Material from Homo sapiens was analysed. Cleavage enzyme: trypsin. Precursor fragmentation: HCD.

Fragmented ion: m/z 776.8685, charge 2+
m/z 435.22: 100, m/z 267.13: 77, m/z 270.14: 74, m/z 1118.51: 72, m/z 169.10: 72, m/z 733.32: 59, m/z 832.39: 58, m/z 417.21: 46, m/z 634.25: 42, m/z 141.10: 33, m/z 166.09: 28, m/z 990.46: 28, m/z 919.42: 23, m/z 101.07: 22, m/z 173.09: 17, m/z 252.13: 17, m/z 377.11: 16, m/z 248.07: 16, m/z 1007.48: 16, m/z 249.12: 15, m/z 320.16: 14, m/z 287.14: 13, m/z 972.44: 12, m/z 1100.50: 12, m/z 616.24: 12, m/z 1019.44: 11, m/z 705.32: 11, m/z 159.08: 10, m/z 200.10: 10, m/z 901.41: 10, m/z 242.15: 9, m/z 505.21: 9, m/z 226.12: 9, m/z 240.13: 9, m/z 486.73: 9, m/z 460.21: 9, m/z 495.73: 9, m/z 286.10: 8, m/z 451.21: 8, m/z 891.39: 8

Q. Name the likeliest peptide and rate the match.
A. SC[Carbamidomethyl]EKEVVSAQPATF, probability 99%

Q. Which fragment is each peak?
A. 101.07 [imm. Q], 141.10 [int PA-CO], 159.08 [int SA], 166.09 [y1], 169.10 [int PA], 173.09 [int AT], 200.10 [int AQ], 226.12 [int QP], 248.07 [b2], 249.12 [y2-H2O], 252.13 [int PAT-H2O], 267.13 [y2], 270.14 [int PAT], 287.14 [int SAQ], 320.16 [y3-H2O], 377.11 [b3], 417.21 [y4-H2O], 435.22 [y4], 451.21 [b8-H2O++], 460.21 [b8++], 486.73 [b9-H2O++], 495.73 [b9++], 505.21 [b4], 616.24 [b5-H2O], 634.25 [b5], 705.32 [a6], 733.32 [b6], 832.39 [b7], 901.41 [b8-H2O], 919.42 [b8], 972.44 [b9-H2O], 990.46 [b9], 1100.50 [b10-H2O], 1118.51 [b10]

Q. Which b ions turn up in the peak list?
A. b2, b3, b4, b5, b6, b7, b8, b9 and b10.

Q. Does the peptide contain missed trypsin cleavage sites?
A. 1 left uncut: after K4.

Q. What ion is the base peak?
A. m/z 435.22 = y4; the last 4 residues (PATF), charge 1+.

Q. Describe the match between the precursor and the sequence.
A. Referenced to the computed m/z of 776.8692, the error is -0.9 ppm.